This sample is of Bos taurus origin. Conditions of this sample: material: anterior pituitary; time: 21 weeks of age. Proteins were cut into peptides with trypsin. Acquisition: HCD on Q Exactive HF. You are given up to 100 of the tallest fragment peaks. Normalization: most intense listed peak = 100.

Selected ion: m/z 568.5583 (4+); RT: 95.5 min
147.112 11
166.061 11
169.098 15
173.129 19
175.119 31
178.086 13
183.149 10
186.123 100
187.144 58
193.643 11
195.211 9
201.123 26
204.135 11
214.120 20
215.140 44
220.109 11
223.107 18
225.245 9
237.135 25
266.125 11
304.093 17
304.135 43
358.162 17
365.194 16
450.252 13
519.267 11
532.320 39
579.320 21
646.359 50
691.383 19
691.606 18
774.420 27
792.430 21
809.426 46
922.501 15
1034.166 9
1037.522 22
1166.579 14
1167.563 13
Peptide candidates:
1. NVVHQLTVTLEDLYNGATRK (prob. 0.99)
Mods: none
Precursor mass error: +1.0 ppm
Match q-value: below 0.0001
Precursor neutral mass: 2270.204 Da
Residues whose order the peaks leave open: N1-V2, V3-H4, Q5-L6, V8-L10, G16-R19
Labelled peaks: 186.123 = a2, 187.144 = LT-28 internal, 646.359 = y6, 809.426 = y7, 215.140 = LT internal, 532.320 = y5, 774.420 = b7-18, 201.123 = TV internal, 237.135 = VH internal, 1037.522 = y9, 792.430 = b7, 214.120 = b2, 173.129 = TV-28 internal, 691.383 = b6, 365.194 = VHQ internal, 922.501 = y8, 1166.579 = y10, 450.252 = b4, 266.125 = HQ internal, 147.112 = y1, 519.267 = y9^2+